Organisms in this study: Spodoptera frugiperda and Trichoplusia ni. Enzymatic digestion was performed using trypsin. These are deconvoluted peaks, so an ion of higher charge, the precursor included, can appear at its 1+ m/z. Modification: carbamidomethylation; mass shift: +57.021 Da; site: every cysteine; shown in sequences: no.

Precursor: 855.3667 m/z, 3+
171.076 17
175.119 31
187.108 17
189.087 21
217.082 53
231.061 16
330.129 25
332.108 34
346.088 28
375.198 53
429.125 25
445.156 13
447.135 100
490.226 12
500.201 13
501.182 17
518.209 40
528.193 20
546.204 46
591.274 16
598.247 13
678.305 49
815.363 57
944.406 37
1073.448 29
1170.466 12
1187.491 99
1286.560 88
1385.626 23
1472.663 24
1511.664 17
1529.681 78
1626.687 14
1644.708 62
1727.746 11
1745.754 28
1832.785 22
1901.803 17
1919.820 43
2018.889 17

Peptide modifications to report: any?
Yes, it has deamidation on N10.

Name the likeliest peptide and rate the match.
TDDDVVSSTN[Deamidated]GSVVNEEHSTDAER
P(correct): 0.98

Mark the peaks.
- 175.119: y1
- 187.108: internal VS
- 189.087: a2
- 217.082: b2
- 231.061: internal DD
- 330.129: internal DDV
- 332.108: b3
- 346.088: internal DDD
- 375.198: y3
- 429.125: b4-H2O
- 445.156: internal DDDV
- 447.135: b4
- 490.226: y4
- 518.209: a5
- 528.193: b5-H2O
- 546.204: b5
- 591.274: y5
- 678.305: y6
- 815.363: y7
- 944.406: y8
- 1073.448: y9
- 1170.466: y10-NH3
- 1187.491: y10
- 1286.560: y11
- 1385.626: y12
- 1472.663: y13
- 1511.664: y14-H2O
- 1529.681: y14
- 1626.687: y15-H2O
- 1644.708: y15
- 1727.746: y16-H2O
- 1745.754: y16
- 1832.785: y17
- 1901.803: y18-H2O
- 1919.820: y18
- 2018.889: y19

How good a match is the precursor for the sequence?
The computed m/z is 855.3671; the error is therefore -0.4 ppm.

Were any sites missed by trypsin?
No.

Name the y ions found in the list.
y1, y3, y4, y5, y6, y7, y8, y9, y10, y11, y12, y13, y14, y15, y16, y17, y18 and y19.